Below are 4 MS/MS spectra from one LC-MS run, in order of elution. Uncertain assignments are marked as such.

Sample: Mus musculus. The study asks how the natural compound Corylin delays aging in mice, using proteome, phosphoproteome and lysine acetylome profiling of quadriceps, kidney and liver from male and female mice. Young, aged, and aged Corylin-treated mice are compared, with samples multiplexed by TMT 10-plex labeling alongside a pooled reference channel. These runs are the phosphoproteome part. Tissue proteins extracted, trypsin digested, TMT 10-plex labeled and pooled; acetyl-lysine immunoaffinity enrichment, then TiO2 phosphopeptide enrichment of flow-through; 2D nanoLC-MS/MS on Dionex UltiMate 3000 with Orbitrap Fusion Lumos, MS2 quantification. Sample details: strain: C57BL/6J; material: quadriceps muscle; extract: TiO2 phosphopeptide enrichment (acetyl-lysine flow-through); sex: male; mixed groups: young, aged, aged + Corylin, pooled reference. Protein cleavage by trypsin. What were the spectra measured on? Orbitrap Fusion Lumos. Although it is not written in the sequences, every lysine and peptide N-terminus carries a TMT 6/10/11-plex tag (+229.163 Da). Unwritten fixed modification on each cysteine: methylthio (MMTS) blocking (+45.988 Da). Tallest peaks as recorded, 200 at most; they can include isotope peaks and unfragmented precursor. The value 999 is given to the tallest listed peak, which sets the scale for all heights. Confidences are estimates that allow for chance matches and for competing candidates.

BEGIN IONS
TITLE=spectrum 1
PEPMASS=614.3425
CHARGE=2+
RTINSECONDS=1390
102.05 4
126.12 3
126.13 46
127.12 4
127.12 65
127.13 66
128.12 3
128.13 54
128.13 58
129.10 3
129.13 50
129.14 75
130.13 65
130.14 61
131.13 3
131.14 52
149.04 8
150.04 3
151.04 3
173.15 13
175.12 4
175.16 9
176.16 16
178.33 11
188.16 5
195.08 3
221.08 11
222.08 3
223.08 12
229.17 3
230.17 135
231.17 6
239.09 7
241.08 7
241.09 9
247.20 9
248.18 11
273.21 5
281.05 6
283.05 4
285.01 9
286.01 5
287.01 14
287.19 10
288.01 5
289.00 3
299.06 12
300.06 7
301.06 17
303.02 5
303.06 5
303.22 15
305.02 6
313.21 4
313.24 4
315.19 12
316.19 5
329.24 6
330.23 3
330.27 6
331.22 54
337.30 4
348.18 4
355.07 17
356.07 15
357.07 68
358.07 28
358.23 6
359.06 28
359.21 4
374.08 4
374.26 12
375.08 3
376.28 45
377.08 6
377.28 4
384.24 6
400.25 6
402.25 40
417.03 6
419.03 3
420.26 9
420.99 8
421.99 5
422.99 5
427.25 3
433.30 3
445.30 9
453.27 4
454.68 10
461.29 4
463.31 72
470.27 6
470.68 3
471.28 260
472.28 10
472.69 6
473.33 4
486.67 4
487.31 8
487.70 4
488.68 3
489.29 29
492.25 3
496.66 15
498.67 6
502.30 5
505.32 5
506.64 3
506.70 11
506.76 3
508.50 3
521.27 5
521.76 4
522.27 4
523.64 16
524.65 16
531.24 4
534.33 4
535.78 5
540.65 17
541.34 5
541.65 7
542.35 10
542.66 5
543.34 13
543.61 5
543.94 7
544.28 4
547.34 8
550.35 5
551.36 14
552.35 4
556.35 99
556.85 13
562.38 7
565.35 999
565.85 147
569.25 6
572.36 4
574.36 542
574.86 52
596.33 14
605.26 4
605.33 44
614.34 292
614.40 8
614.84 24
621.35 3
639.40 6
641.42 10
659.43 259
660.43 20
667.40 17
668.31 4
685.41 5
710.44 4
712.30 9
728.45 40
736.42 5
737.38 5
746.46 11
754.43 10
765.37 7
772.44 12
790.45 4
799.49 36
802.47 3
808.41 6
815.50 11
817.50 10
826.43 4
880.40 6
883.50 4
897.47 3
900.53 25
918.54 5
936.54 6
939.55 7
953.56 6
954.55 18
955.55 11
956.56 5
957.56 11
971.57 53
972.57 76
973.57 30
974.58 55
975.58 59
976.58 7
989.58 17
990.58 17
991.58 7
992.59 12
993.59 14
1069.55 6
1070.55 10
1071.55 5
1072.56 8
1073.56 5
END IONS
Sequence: TAS[+79.9663]PVSK
Assignment confidence: 98%
Modifications: phosphorylation on S3 | Protein's organism: Mus musculus | Observed mass: 1226.670 Da | Order taken from the database: none
Peak labels:
* 376.28 = y1 +K
* 463.31 = y2 +S
* 562.38 = y3 +V
* 659.43 = y4 +P
* 826.43 = y5 +S[+79.9663]
* 897.47 = y6 +A
* 331.22 = b1 +T
* 402.25 = b2 +A
* 569.25 = b3 +S[+79.9663]
* 765.37 = b5 +PV
* 445.30 = y2-H2O
* 641.42 = y4-H2O
* 728.45 = y5-H3PO4
* 808.41 = y5-H2O
* 799.49 = y6-H3PO4
* 400.25 = y6-H3PO4(2+)
* 384.24 = b2-H2O
* 471.28 = b3-H3PO4
* 667.40 = b5-H3PO4
* 754.43 = b6-H3PO4
* 303.22 = a1
* 374.26 = a2
* 737.38 = a5
* 565.35 = precursor-H3PO4(2+)
* 605.33 = precursor-H2O(2+)
* 614.34 = precursor(2+)
* 230.17 = intact tag
* 126.12 = tag reporter
* 126.13 = tag reporter
* 127.12 = tag reporter
* 127.12 = tag reporter
* 127.13 = tag reporter
* 128.12 = tag reporter
* 128.13 = tag reporter
* 128.13 = tag reporter
* 129.13 = tag reporter
* 129.14 = tag reporter
* 130.13 = tag reporter
* 130.14 = tag reporter
* 131.13 = tag reporter
* 131.14 = tag reporter
* 231.17 = intact tag 13C
* 377.28 = y1 13C
* 472.28 = b3-H3PO4 13C
* 565.85 = precursor-H3PO4(2+) 13C
* 614.84 = precursor(2+) 13C
* 660.43 = y4 13C

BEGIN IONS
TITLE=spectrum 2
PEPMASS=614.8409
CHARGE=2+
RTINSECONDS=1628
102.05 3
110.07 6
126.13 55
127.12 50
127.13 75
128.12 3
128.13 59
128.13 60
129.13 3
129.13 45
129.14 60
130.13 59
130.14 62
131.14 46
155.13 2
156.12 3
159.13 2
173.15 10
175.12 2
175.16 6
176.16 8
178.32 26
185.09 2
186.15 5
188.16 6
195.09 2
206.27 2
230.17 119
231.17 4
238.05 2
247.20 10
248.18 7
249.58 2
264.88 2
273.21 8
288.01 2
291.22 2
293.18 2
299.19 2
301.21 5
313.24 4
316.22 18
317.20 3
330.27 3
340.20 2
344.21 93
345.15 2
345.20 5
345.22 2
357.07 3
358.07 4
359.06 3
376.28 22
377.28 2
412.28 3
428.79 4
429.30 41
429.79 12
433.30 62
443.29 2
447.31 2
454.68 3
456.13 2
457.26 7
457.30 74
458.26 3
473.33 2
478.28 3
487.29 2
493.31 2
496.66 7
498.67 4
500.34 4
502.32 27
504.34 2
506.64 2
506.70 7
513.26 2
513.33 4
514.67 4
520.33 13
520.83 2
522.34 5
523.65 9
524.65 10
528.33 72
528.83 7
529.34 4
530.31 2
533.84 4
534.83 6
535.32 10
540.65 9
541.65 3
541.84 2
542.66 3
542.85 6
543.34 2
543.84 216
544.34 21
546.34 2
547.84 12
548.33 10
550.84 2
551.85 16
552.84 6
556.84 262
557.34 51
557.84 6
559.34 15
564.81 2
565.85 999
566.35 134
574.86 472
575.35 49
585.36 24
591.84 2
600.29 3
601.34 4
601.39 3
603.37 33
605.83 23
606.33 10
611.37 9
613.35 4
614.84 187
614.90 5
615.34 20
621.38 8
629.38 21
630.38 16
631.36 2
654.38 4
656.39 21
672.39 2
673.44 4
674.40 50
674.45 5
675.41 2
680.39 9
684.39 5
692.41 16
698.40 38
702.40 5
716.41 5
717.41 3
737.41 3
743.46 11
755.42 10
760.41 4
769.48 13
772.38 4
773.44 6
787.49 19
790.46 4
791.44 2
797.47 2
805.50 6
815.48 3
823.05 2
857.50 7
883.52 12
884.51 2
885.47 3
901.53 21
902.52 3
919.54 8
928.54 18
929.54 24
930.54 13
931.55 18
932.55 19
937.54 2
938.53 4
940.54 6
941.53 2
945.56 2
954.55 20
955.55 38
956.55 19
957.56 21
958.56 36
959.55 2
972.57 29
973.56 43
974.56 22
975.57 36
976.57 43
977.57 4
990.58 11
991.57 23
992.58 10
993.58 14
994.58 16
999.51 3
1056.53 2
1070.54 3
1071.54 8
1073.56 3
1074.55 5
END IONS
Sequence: NIATS[+79.9663]GK
Assignment confidence: 65%
Other possibilities: NIAT[+79.9663]SGK (35%)
The site of the modification is ambiguous.
Observed mass: 1227.667 Da
Peak labels under the best match:
* 376.28 = y1 +K
* 433.30 = y2 +G
* 600.29 = y3 +S[+79.9663]
* 772.38 = y5 +AT
* 885.47 = y6 +I
* 344.21 = b1 +N
* 457.30 = b2 +I
* 528.33 = b3 +A
* 629.38 = b4 +T
* 502.32 = y3-H3PO4
* 603.37 = y4-H3PO4
* 674.40 = y5-H3PO4
* 787.49 = y6-H3PO4
* 611.37 = b4-H2O
* 698.40 = b5-H3PO4
* 755.42 = b6-H3PO4
* 316.22 = a1
* 429.30 = a2
* 500.34 = a3
* 601.39 = a4
* 565.85 = precursor-H3PO4(2+)
* 605.83 = precursor-H2O(2+)
* 614.84 = precursor(2+)
* 230.17 = intact tag
* 126.13 = tag reporter
* 127.12 = tag reporter
* 127.13 = tag reporter
* 128.12 = tag reporter
* 128.13 = tag reporter
* 128.13 = tag reporter
* 129.13 = tag reporter
* 129.13 = tag reporter
* 129.14 = tag reporter
* 130.13 = tag reporter
* 130.14 = tag reporter
* 131.14 = tag reporter
* 231.17 = intact tag 13C
* 345.22 = b1 13C
* 377.28 = y1 13C
* 529.34 = b3 13C
* 566.35 = precursor-H3PO4(2+) 13C
* 615.34 = precursor(2+) 13C
* 675.41 = y5-H3PO4 13C

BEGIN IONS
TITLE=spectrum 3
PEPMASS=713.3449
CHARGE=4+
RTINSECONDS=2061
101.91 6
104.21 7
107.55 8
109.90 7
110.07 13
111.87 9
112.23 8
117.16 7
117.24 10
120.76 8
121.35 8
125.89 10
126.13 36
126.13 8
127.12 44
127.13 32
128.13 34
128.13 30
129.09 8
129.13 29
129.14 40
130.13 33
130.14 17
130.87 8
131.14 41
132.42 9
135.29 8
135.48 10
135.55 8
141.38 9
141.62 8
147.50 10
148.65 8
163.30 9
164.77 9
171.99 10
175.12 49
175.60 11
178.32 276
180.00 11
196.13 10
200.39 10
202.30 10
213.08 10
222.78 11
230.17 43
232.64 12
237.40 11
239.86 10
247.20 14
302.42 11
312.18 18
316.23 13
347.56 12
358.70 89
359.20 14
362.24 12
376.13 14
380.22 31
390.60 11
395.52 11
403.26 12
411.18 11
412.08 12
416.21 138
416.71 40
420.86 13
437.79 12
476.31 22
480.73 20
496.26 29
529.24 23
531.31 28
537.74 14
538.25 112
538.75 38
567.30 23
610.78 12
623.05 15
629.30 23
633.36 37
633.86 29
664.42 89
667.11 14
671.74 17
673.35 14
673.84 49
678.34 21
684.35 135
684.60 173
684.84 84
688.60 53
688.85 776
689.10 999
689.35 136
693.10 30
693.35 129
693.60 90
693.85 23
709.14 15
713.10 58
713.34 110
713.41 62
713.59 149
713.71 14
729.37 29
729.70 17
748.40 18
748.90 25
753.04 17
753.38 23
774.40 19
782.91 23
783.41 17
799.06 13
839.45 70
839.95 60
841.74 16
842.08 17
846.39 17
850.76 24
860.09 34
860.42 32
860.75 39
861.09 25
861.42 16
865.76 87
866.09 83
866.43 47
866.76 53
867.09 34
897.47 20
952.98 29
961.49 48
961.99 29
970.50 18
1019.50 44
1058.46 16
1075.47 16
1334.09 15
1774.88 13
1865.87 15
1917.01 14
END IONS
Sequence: ASRGDDEDIS[+79.9663]TEFGHKAPSHR
Assignment confidence: 98%
Modifications: phosphorylation on S10 | Protein's organism: Mus musculus | Observed mass: 2849.350 Da | Order taken from the database: A1-D5, I9-S10, T11-E12, F13-G14, H15-K16, P18-S19
Peak labels:
* 175.12 = y1 +R
* 312.18 = y2 +H
* 496.26 = y4 +PS
* 567.30 = y5 +A
* 531.31 = y7(2+) +HK
* 633.36 = y9(2+) +FG
* 748.40 = y11(2+) +TE
* 358.70 = b5(2+)
* 416.21 = b6(2+) +D
* 480.73 = b7(2+) +E
* 1075.47 = b8 +D
* 538.25 = b8(2+)
* 782.91 = y12-H3PO4(2+)
* 839.45 = y13-H3PO4(2+)
* 961.49 = y15-H3PO4(2+)
* 1058.46 = b8-NH3
* 529.24 = b8-H2O(2+)
* 629.30 = b10-H3PO4(2+)
* 846.39 = b14-H3PO4(2+)
* 688.85 = precursor-H3PO4(4+)
* 713.34 = precursor(4+)
* 110.07 = imm(H)
* 230.17 = intact tag
* 126.13 = tag reporter
* 126.13 = tag reporter
* 127.12 = tag reporter
* 127.13 = tag reporter
* 128.13 = tag reporter
* 128.13 = tag reporter
* 129.13 = tag reporter
* 129.14 = tag reporter
* 130.13 = tag reporter
* 130.14 = tag reporter
* 131.14 = tag reporter
* 359.20 = b5(2+) 13C
* 416.71 = b6(2+) 13C
* 538.75 = b8(2+) 13C
* 633.86 = y9(2+) 13C
* 689.10 = precursor-H3PO4(4+) 13C
* 689.35 = precursor-H3PO4(4+) 13C2
* 713.59 = precursor(4+) 13C
* 748.90 = y11(2+) 13C
* 783.41 = y12-H3PO4(2+) 13C
* 839.95 = y13-H3PO4(2+) 13C
* 961.99 = y15-H3PO4(2+) 13C

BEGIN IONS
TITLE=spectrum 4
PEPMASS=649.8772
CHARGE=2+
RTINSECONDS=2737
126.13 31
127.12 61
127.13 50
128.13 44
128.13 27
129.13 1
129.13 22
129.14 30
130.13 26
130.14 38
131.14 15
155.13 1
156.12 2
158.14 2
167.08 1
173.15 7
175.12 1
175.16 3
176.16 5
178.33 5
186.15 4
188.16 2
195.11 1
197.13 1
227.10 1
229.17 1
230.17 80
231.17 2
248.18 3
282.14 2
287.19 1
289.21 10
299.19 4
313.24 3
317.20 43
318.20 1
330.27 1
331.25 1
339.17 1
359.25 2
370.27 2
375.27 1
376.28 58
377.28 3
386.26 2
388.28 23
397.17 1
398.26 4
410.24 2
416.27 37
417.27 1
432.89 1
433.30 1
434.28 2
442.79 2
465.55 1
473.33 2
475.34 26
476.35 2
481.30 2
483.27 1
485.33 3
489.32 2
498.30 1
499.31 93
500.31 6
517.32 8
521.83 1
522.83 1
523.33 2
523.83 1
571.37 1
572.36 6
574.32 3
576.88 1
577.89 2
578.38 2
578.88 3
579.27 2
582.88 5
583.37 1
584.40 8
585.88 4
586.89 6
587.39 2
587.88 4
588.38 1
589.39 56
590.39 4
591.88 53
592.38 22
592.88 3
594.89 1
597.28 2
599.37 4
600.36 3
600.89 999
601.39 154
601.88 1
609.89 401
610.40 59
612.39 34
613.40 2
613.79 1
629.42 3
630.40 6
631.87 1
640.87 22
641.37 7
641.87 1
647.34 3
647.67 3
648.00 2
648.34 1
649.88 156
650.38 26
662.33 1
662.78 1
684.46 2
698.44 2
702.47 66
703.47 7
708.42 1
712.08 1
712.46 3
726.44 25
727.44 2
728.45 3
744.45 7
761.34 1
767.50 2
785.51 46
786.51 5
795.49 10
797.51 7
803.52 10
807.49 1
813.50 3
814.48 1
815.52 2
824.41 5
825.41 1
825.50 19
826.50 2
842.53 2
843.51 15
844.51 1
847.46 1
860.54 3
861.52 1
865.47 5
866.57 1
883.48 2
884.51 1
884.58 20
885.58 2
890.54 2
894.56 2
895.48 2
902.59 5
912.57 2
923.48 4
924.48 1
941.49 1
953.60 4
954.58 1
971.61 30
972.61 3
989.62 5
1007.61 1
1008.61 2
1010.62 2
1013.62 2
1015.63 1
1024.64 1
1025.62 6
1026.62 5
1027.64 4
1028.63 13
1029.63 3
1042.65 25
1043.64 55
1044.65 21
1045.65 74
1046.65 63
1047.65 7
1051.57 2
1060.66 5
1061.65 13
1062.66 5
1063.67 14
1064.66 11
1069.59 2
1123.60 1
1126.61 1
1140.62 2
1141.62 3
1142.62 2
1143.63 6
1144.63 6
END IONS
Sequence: SVT[+79.9663]INVK
Assignment confidence: 99%
Modifications: phosphorylation on T3 | Protein's organism: Mus musculus | Observed mass: 1297.740 Da | Order taken from the database: none
Peak labels:
* 376.28 = y1 +K
* 475.34 = y2 +V
* 589.39 = y3 +N
* 702.47 = y4 +I
* 883.48 = y5 +T[+79.9663]
* 317.20 = b1 +S
* 416.27 = b2 +V
* 597.28 = b3 +T[+79.9663]
* 824.41 = b5 +IN
* 923.48 = b6 +V
* 359.25 = y1-NH3
* 571.37 = y3-H2O
* 572.36 = y3-NH3
* 684.46 = y4-H2O
* 785.51 = y5-H3PO4
* 865.47 = y5-H2O
* 884.58 = y6-H3PO4
* 442.79 = y6-H3PO4(2+)
* 398.26 = b2-H2O
* 499.31 = b3-H3PO4
* 579.27 = b3-H2O
* 612.39 = b4-H3PO4
* 726.44 = b5-H3PO4
* 825.50 = b6-H3PO4
* 289.21 = a1
* 388.28 = a2
* 895.48 = a6
* 600.89 = precursor-H3PO4(2+)
* 640.87 = precursor-H2O(2+)
* 649.88 = precursor(2+)
* 230.17 = intact tag
* 126.13 = tag reporter
* 127.12 = tag reporter
* 127.13 = tag reporter
* 128.13 = tag reporter
* 128.13 = tag reporter
* 129.13 = tag reporter
* 129.13 = tag reporter
* 129.14 = tag reporter
* 130.13 = tag reporter
* 130.14 = tag reporter
* 131.14 = tag reporter
* 231.17 = intact tag 13C
* 318.20 = b1 13C
* 377.28 = y1 13C
* 417.27 = b2 13C
* 476.35 = y2 13C
* 500.31 = b3-H3PO4 13C
* 590.39 = y3 13C
* 601.39 = precursor-H3PO4(2+) 13C
* 613.40 = b4-H3PO4 13C
* 641.37 = precursor-H2O(2+) 13C
* 641.87 = precursor-H2O(2+) 13C2
* 650.38 = precursor(2+) 13C
* 703.47 = y4 13C
* 727.44 = b5-H3PO4 13C
* 786.51 = y5-H3PO4 13C
* 825.41 = b5 13C
* 826.50 = b6-H3PO4 13C
* 885.58 = y6-H3PO4 13C
* 924.48 = b6 13C